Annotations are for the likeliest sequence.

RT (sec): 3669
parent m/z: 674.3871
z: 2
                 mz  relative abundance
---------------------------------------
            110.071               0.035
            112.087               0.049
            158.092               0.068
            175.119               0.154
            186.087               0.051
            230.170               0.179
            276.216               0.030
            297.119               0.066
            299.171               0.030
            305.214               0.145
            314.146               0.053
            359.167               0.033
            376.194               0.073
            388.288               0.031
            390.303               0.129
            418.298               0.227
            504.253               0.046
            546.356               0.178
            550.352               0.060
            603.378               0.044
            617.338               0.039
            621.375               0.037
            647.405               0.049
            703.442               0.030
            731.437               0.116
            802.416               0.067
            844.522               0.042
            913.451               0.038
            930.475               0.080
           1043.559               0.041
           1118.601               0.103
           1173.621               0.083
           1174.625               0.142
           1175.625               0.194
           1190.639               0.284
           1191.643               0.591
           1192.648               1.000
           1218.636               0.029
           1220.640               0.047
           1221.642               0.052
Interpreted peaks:
175.12 → y1 +R
376.19 → y4 +GGS
504.25 → y5 +Q
617.34 → y6 +L
802.42 → y8 +GQ
930.48 → y9 +Q
418.30 → b1 +[+304.2071]-L
546.36 → b2 +Q
603.38 → b3 +G
731.44 → b4 +Q
844.52 → b5 +L
158.09 → y1-NH3
359.17 → y4-NH3
913.45 → y9-NH3
390.30 → a1
703.44 → a4
299.17 → int GQL
314.15 → int QGQ
112.09 → imm(R-NH3)
305.21 → cleaved tag
Hits:
1. [+304.2071]-LQGQLQGGSR, 99%
Modifications: a TMTpro tag on the N-terminus
Chemical formula: C50[13C]7H99N17[15N]2O18
Mass error: +0.4 ppm
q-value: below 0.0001
Species: Homo sapiens
Measured neutral mass: 1346.760 Da
Residues whose order the peaks leave open: G7-S9

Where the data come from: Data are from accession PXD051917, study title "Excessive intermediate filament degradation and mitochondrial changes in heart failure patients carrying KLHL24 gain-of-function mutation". The sample was prepared from Homo sapiens. The study asks how a gain-of-function mutation in the ubiquitin ligase adaptor KLHL24 causes heart failure. It compares patient-derived induced pluripotent stem cell cardiomyocytes carrying the mutation with gene-repaired isogenic controls by TMT proteomics, and patient left ventricle tissue with control tissue by label-free proteomics. Cleavage enzyme: trypsin. Fragmentation by HCD; spectra measured on Orbitrap Exploris 480.